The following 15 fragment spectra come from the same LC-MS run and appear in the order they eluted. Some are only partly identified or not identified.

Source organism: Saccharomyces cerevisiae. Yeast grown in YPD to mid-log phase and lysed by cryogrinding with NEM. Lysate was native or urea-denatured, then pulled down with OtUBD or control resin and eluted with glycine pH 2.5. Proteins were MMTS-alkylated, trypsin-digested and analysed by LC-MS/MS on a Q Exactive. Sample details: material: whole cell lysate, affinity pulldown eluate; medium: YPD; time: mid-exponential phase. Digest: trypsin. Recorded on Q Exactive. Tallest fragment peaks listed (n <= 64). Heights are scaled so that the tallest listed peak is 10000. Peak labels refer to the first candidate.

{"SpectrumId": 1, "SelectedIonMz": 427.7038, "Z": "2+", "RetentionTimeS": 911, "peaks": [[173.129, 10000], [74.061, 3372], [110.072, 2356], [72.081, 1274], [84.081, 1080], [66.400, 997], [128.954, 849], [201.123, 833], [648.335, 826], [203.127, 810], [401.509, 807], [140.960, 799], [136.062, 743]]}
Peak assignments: 173.129 is a2 | 201.123 is b2
Rank 1: LSSDYNR
Confidence in the match: uncertain, 60%
Also possible: none found
Neutral mass: 853.393 Da

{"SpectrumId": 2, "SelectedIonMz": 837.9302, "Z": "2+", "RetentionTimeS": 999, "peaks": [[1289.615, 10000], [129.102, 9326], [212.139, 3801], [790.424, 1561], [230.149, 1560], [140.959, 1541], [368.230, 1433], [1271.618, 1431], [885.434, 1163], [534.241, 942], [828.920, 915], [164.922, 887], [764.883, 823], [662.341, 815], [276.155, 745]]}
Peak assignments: 129.102 is a2 | 230.149 is a3 | 276.155 is y2 | 368.230 is b4-H2O | 534.241 is y4 | 662.341 is y5 | 764.883 is b14(2+) | 790.424 is y6 | 828.920 is precursor-H2O(2+) | 885.434 is b9 | 1271.618 is y11-H2O | 1289.615 is y11
Rank 1: VGTKPAESDKKEEEK
Confidence in the match: probable, 90%
Also possible: none found
Elemental formula: C70H119N19O28
Monoisotopic mass: 1673.8472 Da
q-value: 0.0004
Neutral mass: 1673.846 Da
Stretches of unproven order: V1-K4, P5-D9

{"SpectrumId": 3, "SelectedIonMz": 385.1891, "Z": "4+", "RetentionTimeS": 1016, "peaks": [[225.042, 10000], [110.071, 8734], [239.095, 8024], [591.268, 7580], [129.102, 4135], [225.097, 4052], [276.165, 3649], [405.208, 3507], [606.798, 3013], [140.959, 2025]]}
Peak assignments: 110.071 is immonium H | 225.097 is internal SH | 276.165 is y2 | 405.208 is y3 | 591.268 is y5 | 606.798 is y10(2+)
Rank 1: TSHHLNKEGEETR
Confidence in the match: probable, 90%
Also possible: none found
Elemental formula: C62H100N22O24
Monoisotopic mass: 1536.7281 Da
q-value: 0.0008
Neutral mass: 1536.727 Da
Stretches of unproven order: T1-H3, H4-E8, G9-E10, T12-R13

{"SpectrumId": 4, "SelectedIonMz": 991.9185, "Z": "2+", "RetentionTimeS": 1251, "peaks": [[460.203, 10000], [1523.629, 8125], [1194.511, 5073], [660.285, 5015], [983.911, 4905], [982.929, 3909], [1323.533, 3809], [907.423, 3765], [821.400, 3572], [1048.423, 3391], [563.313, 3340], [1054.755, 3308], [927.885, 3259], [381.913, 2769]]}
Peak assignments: 460.203 is b4 | 563.313 is y5 | 660.285 is b6 | 821.400 is y7 | 1194.511 is y10 | 1523.629 is y13
Rank 1: KSEDAEEEEDEESSNKK
Confidence in the match: probable, 90%
Also possible: none found
Elemental formula: C77H123N21O40
Monoisotopic mass: 1981.8236 Da
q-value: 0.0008
Neutral mass: 1981.822 Da
Stretches of unproven order: K1-D4, A5-E6, E8-D10, S13-K17

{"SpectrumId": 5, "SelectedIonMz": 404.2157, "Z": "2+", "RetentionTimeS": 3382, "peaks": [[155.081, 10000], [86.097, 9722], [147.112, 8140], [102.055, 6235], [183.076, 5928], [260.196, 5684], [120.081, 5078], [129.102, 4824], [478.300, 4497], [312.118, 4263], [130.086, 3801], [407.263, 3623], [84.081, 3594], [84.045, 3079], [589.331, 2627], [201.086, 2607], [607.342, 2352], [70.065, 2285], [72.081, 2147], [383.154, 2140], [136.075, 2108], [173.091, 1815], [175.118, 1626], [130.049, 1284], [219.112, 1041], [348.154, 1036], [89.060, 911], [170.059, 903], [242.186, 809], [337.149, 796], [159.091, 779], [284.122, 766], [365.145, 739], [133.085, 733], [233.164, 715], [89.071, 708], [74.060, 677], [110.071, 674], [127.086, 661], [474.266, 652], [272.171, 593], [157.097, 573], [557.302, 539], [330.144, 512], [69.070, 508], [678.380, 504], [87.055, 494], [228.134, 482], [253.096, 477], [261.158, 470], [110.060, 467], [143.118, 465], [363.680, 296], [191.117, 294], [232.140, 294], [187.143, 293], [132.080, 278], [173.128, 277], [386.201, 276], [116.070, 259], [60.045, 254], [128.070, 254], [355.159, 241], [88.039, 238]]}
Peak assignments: 84.045 is immonium E-H2O | 84.081 is immonium K-NH3 | 86.097 is immonium L/I | 102.055 is a1 | 120.081 is immonium F | 129.102 is y1-H2O | 130.086 is y1-NH3 | 147.112 is y1 | 173.091 is a2 | 183.076 is b2-H2O | 191.117 is internal AF-CO | 201.086 is b2 | 219.112 is internal AF | 233.164 is internal FL-CO | 242.186 is y2-H2O | 260.196 is y2 | 261.158 is internal FL | 312.118 is b3-H2O | 330.144 is internal EAF-H2O | 348.154 is internal EAF | 383.154 is b4-H2O | 407.263 is y3 | 478.300 is y4 | 589.331 is y5-H2O | 607.342 is y5 | 678.380 is y6
Rank 1: EAEAFLK
Confidence in the match: secure, 99%
Also possible: none found
Elemental formula: C37H58N8O12
Monoisotopic mass: 806.4174 Da
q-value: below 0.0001
Neutral mass: 806.417 Da
Stretches of unproven order: none

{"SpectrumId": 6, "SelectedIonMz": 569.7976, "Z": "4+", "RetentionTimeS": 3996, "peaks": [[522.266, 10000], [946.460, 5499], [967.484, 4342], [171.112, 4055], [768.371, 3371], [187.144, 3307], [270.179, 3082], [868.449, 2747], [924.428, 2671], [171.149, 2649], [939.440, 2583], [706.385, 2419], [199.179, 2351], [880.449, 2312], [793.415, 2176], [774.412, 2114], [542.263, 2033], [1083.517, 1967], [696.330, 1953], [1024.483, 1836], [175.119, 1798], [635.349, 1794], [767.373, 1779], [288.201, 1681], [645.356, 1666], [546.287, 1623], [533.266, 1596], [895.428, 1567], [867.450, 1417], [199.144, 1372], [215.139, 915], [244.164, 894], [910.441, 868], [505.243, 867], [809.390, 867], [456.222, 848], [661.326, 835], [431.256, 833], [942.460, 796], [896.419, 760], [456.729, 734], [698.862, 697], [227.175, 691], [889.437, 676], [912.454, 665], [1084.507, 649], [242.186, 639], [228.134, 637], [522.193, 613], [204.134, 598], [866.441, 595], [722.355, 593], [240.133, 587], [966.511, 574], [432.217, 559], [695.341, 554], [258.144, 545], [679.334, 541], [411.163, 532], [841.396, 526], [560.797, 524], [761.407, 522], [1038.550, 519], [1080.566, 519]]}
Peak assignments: 175.119 is y1 | 242.186 is b2 | 258.144 is b5(2+) | 411.163 is internal SEGH | 432.217 is y3 | 533.266 is y4 | 542.263 is y9(2+) | 661.326 is y5 | 698.862 is y12(2+) | 774.412 is y6 | 880.449 is b8 | 889.437 is y7 | 946.460 is y8 | 967.484 is b9 | 1080.566 is b10 | 1083.517 is y9
Rank 1: LKSEGHEVSILHGDLQTQER
Confidence in the match: secure, 99%
Also possible: none found
Elemental formula: C96H158N30O34
Monoisotopic mass: 2275.1557 Da
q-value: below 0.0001
Neutral mass: 2275.161 Da
Stretches of unproven order: L1-K2, S3-G5, H6-V8, Q18-E19

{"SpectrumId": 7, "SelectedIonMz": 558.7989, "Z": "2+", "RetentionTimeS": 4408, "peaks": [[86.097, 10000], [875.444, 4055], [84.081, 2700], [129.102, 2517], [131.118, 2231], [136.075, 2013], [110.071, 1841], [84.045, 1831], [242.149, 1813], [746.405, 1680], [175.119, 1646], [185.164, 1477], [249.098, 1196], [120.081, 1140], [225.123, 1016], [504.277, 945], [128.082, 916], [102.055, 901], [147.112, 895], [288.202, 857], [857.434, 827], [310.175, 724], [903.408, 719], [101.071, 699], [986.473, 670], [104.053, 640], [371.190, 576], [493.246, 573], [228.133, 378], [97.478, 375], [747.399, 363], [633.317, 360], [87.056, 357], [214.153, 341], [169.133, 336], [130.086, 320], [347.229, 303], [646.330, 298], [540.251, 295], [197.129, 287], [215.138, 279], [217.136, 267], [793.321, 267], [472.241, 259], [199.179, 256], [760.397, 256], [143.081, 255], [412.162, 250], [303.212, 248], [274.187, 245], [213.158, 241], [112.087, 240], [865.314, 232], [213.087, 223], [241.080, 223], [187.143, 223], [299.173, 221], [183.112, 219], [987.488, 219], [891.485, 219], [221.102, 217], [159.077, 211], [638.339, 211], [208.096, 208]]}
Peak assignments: 84.045 is immonium E-H2O | 86.097 is immonium L/I | 101.071 is immonium Q | 102.055 is immonium E | 112.087 is immonium R-NH3 | 175.119 is y1 | 214.153 is a2 | 225.123 is b2-NH3 | 242.149 is b2 | 288.202 is y2 | 371.190 is b3 | 493.246 is y8-H2O(2+) | 504.277 is y4 | 633.317 is y5 | 746.405 is y6 | 857.434 is y7-H2O | 875.444 is y7 | 986.473 is y8-NH3
Rank 1: LQELESELR
Confidence in the match: secure, 99%
Also possible: none found
Elemental formula: C47H81N13O18
Monoisotopic mass: 1115.5823 Da
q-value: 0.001
Neutral mass: 1115.583 Da
Stretches of unproven order: L1-Q2, S6-E7

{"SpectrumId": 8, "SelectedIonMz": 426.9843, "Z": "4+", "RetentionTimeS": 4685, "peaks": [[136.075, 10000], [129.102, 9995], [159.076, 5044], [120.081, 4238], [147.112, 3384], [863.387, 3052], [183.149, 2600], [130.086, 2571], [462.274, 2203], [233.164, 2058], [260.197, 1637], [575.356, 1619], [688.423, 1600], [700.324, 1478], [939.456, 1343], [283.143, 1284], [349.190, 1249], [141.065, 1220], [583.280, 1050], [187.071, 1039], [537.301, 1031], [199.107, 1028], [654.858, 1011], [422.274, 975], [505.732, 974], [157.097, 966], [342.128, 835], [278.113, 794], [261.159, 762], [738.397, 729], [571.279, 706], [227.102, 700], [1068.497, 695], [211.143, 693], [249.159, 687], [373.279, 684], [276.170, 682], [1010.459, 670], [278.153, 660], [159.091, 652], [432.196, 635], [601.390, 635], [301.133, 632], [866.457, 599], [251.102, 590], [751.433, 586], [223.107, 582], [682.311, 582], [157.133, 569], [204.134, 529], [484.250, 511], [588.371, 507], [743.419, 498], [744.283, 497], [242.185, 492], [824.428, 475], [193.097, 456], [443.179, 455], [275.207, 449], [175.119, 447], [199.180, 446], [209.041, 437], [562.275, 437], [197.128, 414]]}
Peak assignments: 129.102 is y1-H2O | 130.086 is y1-NH3 | 136.075 is immonium Y | 147.112 is y1 | 159.076 is a2 | 187.071 is b2 | 242.185 is y2-H2O | 260.197 is y2 | 373.279 is y3 | 588.371 is y5 | 654.858 is y11(2+) | 751.433 is y6 | 866.457 is y7
Rank 1: DAPIKADKDYSQILK
Confidence in the match: secure, 99%
Also possible: none found
Elemental formula: C76H125N19O25
Monoisotopic mass: 1703.9094 Da
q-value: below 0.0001
Neutral mass: 1703.908 Da
Stretches of unproven order: D1-A2, P3-I4, K5-K8, S11-Q12

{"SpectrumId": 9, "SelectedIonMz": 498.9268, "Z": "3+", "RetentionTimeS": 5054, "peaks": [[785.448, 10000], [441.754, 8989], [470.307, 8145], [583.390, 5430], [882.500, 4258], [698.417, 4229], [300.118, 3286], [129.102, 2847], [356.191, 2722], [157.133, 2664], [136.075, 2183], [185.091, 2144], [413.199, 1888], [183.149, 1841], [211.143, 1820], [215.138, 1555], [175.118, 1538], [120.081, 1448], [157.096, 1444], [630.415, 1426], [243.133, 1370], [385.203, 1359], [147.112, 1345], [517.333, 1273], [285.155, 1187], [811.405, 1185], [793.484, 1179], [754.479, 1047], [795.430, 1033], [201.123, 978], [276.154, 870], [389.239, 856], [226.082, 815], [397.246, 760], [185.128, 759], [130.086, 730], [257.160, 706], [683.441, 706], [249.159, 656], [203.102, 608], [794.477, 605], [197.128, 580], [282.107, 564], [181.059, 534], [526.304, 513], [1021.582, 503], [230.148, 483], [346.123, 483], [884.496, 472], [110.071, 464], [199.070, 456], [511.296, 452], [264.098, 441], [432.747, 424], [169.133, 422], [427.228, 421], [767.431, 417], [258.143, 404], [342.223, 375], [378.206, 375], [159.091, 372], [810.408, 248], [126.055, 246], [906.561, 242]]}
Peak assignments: 129.102 is y1-H2O | 130.086 is y1-NH3 | 136.075 is immonium Y | 147.112 is y1 | 226.082 is b2-H2O | 258.143 is y2-H2O | 276.154 is y2 | 389.239 is y3 | 397.246 is y6(2+) | 511.296 is y8(2+) | 517.333 is y4 | 630.415 is y5 | 793.484 is y6 | 906.561 is y7 | 1021.582 is y8
Rank 1: ENTEDLYIKIEK
Confidence in the match: probable, 90%
Also possible: none found
Elemental formula: C66H107N15O24
Monoisotopic mass: 1493.7613 Da
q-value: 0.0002
Neutral mass: 1493.759 Da
Stretches of unproven order: E1-E4
Probable co-eluting peptide: IPSDLPVVR/2 at m/z 498.30, with 175.118 is y1 | 211.143 is b2 | 413.199 is b4 | 470.307 is y4 | 583.390 is y5 | 698.417 is y6 | 785.448 is y7 | 882.500 is y8

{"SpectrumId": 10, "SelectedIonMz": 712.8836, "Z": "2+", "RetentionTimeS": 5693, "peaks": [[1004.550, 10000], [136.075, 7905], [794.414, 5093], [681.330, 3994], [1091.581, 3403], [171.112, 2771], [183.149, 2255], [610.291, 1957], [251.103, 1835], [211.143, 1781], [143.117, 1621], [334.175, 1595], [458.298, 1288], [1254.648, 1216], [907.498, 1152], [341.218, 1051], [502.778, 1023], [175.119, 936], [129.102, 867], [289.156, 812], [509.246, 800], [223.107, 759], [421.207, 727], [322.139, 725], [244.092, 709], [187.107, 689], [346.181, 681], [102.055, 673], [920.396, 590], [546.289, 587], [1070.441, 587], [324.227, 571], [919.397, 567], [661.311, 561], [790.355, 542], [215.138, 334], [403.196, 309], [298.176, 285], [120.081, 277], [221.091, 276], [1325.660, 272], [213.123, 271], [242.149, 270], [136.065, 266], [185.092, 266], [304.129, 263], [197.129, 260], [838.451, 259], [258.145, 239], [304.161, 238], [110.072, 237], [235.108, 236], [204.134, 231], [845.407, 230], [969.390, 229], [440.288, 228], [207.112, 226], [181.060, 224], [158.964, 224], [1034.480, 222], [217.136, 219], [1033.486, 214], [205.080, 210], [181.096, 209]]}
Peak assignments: 136.075 is immonium Y | 143.117 is a2 | 171.112 is b2 | 175.119 is y1 | 183.149 is internal PI-CO | 185.092 is internal SP | 207.112 is internal AY-CO | 211.143 is internal PI | 221.091 is internal YG | 223.107 is internal YS-CO | 235.108 is internal AY | 251.103 is internal YS | 298.176 is internal SPI | 304.129 is internal AYS-H2O | 322.139 is internal AYS | 324.227 is internal PII | 334.175 is b3 | 346.181 is y3 | 403.196 is b4-H2O | 421.207 is b4 | 502.778 is y9(2+) | 509.246 is y4 | 546.289 is y10(2+) | 610.291 is y5 | 681.330 is y6 | 794.414 is y7 | 907.498 is y8 | 1004.550 is y9 | 1091.581 is y10 | 1254.648 is y11
Rank 1: VAYSPIIATYGNR
Confidence in the match: secure, 99%
Also possible: none found
Elemental formula: C65H101N17O19
Monoisotopic mass: 1423.7460 Da
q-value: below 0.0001
Neutral mass: 1423.753 Da
Stretches of unproven order: V1-A2, G11-N12

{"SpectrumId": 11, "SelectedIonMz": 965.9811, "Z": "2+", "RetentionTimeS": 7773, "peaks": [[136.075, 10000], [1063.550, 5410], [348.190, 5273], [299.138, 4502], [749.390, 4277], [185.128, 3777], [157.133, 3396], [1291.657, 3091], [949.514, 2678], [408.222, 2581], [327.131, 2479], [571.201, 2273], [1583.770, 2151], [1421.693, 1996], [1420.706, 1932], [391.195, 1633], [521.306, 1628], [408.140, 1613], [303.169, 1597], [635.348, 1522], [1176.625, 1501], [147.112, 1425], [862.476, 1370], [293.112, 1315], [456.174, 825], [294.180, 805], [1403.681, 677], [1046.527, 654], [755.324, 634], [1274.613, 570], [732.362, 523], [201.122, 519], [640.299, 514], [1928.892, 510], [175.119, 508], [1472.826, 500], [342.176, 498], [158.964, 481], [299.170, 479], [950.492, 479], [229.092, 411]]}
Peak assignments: 136.075 is immonium Y | 147.112 is y1 | 157.133 is a2 | 185.128 is b2 | 201.122 is internal SI | 229.092 is internal NN | 293.112 is internal YE | 294.180 is y2 | 299.138 is internal YY-CO | 327.131 is internal YY | 342.176 is internal INN | 348.190 is b3 | 391.195 is y3-NH3 | 408.140 is internal YED | 408.222 is y3 | 456.174 is internal YYE | 521.306 is y4 | 571.201 is internal YYED | 635.348 is y5 | 640.299 is b5 | 732.362 is y6-NH3 | 749.390 is y6 | 755.324 is b6 | 862.476 is y7 | 949.514 is y8 | 1046.527 is y9-NH3 | 1063.550 is y9 | 1176.625 is y10 | 1291.657 is y11 | 1403.681 is y12-NH3 | 1420.706 is y12 | 1583.770 is y13
Rank 1: AIYYEDINSINNLNFK
Confidence in the match: secure, 99%
Also possible: none found
Elemental formula: C88H131N21O28
Monoisotopic mass: 1929.9472 Da
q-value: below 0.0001
Neutral mass: 1929.948 Da
Stretches of unproven order: A1-I2

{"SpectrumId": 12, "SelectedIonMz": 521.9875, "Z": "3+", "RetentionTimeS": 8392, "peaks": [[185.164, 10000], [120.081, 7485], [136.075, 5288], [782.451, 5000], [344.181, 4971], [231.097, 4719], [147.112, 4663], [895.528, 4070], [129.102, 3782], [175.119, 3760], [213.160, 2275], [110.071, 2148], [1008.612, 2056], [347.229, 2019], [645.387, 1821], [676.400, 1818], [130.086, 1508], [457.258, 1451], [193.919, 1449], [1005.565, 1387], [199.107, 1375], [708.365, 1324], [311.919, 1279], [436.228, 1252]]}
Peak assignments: 110.071 is immonium H | 129.102 is y1-H2O | 130.086 is y1-NH3 | 147.112 is y1 | 185.164 is a2 | 213.160 is b2 | 231.097 is internal TE | 344.181 is internal LTE | 347.229 is y3 | 436.228 is internal LHNA | 645.387 is y6 | 676.400 is y12(2+) | 782.451 is y7 | 895.528 is y8 | 1008.612 is y9
Rank 1: VLTELLLHNAISLK
Confidence in the match: secure, 99%
Also possible: none found
Elemental formula: C72H126N18O20
Monoisotopic mass: 1562.9396 Da
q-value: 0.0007
Neutral mass: 1562.941 Da
Stretches of unproven order: V1-L2, T3-L5, N9-I11, S12-L13

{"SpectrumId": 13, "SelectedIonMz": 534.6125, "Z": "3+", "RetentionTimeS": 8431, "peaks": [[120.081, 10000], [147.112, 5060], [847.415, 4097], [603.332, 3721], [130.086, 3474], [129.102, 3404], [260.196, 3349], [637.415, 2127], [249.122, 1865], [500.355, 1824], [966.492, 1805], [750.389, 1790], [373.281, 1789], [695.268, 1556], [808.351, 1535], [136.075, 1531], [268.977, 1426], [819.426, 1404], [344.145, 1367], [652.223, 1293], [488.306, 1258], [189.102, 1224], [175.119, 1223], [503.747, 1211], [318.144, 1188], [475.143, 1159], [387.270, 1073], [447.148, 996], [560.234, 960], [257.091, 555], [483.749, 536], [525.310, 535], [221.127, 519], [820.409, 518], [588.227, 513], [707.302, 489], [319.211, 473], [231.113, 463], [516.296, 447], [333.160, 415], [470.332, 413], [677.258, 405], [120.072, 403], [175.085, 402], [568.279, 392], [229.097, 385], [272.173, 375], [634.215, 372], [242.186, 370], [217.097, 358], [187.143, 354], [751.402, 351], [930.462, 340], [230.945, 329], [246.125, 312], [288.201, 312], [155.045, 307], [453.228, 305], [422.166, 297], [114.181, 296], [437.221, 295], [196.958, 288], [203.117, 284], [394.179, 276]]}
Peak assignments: 129.102 is y1-H2O | 130.086 is y1-NH3 | 136.075 is immonium Y | 147.112 is y1 | 187.143 is y3(2+) | 242.186 is y2-H2O | 260.196 is y2 | 344.145 is b3 | 373.281 is y3 | 470.332 is y4
Rank 1: IDDVYEPWNPLIK
Confidence in the match: probable, 90%
Also possible: none found
Elemental formula: C76H112N16O22
Monoisotopic mass: 1600.8137 Da
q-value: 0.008
Neutral mass: 1600.816 Da
Stretches of unproven order: I1-D3, V4-N9

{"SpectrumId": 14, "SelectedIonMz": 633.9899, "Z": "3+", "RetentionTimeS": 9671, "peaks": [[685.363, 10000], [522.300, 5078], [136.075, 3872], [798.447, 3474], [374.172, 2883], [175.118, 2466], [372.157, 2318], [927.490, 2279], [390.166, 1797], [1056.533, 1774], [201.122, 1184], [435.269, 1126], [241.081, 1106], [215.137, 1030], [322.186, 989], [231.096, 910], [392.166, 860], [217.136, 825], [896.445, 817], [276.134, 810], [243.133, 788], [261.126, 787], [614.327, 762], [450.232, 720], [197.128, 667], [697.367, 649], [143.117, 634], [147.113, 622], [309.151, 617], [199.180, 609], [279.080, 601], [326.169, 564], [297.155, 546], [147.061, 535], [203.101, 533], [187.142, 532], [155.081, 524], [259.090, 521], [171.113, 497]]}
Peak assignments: 136.075 is immonium Y | 155.081 is internal GP | 175.118 is y1 | 187.142 is internal LT-CO | 197.128 is internal LT-H2O | 201.122 is internal SL | 203.101 is internal TE-CO | 215.137 is internal LT | 231.096 is internal TE | 241.081 is internal EE-H2O | 243.133 is internal EI | 259.090 is internal EE | 276.134 is b2 | 322.186 is y2 | 435.269 is y3 | 522.300 is y4 | 614.327 is b6 | 685.363 is y5 | 697.367 is b7-H2O | 798.447 is y6 | 927.490 is y7 | 1056.533 is y8
Rank 1: FQGPALTEEEIYSLFR
Confidence in the match: secure, 99%
Also possible: none found
Elemental formula: C88H130N20O27
Monoisotopic mass: 1898.9414 Da
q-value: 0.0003
Neutral mass: 1898.948 Da
Stretches of unproven order: F1-Q2, G3-L6, T7-E8

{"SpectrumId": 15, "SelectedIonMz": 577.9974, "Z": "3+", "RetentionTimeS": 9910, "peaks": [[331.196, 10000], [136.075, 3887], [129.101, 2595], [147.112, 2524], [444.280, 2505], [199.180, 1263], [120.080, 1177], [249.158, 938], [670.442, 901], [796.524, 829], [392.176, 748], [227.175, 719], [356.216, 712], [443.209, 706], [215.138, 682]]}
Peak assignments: 129.101 is y1-H2O | 136.075 is immonium Y | 147.112 is y1 | 199.180 is internal LI-CO | 215.138 is internal LT | 227.175 is internal LI | 249.158 is a2 | 331.196 is y3 | 356.216 is internal ELI | 392.176 is b3 | 443.209 is internal DVVE | 444.280 is y4 | 670.442 is y6
Rank 1: LYDVVELTELIIPSK
Confidence in the match: probable, 90%
Also possible: none found
Elemental formula: C81H134N16O25
Monoisotopic mass: 1730.9706 Da
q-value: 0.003
Neutral mass: 1730.970 Da
Stretches of unproven order: L1-D3, V4-E9, P13-S14